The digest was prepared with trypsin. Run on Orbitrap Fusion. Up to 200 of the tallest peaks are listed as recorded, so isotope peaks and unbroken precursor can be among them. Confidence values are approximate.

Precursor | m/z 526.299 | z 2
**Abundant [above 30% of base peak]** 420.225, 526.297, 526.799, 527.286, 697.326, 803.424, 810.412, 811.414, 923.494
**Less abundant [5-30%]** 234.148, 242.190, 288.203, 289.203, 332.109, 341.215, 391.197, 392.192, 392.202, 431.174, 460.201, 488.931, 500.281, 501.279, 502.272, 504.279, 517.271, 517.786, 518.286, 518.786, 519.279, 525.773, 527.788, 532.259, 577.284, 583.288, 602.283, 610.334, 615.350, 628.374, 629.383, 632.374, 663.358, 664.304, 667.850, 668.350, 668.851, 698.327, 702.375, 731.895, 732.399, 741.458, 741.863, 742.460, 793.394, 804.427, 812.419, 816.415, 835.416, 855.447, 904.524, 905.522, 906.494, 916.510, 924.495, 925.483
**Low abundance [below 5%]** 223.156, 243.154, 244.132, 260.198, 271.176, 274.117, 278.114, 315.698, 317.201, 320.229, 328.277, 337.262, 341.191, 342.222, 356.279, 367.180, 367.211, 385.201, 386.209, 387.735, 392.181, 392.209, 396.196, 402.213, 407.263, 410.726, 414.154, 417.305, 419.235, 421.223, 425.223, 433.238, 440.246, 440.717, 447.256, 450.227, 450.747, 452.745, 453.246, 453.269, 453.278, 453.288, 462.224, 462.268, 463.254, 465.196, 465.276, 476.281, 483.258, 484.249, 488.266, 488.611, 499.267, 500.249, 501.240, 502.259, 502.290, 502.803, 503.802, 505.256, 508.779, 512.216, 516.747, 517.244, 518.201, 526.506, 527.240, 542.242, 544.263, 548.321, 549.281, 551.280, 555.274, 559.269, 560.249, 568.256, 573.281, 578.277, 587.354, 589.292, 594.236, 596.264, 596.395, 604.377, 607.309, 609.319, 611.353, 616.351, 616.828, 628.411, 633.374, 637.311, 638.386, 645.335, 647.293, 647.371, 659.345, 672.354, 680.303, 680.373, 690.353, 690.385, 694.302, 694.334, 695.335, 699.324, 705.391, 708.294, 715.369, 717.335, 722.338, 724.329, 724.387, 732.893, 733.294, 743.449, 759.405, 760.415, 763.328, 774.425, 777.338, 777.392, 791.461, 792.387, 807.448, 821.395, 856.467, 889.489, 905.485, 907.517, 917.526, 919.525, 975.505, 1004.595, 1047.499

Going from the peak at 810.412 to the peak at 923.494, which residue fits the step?
Observed difference: 113.082. Matching residue: leucine or isoleucine (L/I). Residue mass: 113.084.

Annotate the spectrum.
| m/z | ion |
|---|---|
| 234.148 | y2 |
| 242.190 | b2 |
| 337.262 | b3-H2O |
| 341.215 | ILN internal |
| 391.197 | LNY internal |
| 392.202 | LNY internal 13C |
| 402.213 | y3-H2O |
| 420.225 | y3 |
| 453.246 | b7(2+) |
| 504.279 | ILNY internal |
| 517.786 | precursor-NH3(2+) |
| 518.286 | precursor-NH3(2+) 13C |
| 518.786 | precursor-NH3(2+) 13C2 |
| 526.297 | precursor(2+) |
| 526.799 | precursor(2+) 13C |
| 583.288 | y4 |
| 604.377 | a5 |
| 615.350 | b5-NH3 |
| 616.351 | b5-NH3 13C |
| 632.374 | b5 |
| 633.374 | b5 13C |
| 680.303 | y5-NH3 |
| 697.326 | y5 |
| 698.327 | y5 13C |
| 699.324 | y5 13C2 |
| 793.394 | y6-NH3 |
| 810.412 | y6 |
| 811.414 | y6 13C |
| 812.419 | y6 13C2 |
| 905.485 | b7 |
| 923.494 | y7 |
| 924.495 | y7 13C |

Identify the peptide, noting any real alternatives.
KILNYWSK
Estimated probability: 99%
Probably co-isolated: IKDTDVYIKPDIR, 3+, precursor 525.96. Ions: y2 288.203, y4 500.281, y5 628.374, b6 672.354, y6 741.458, b7 835.416, y7 904.524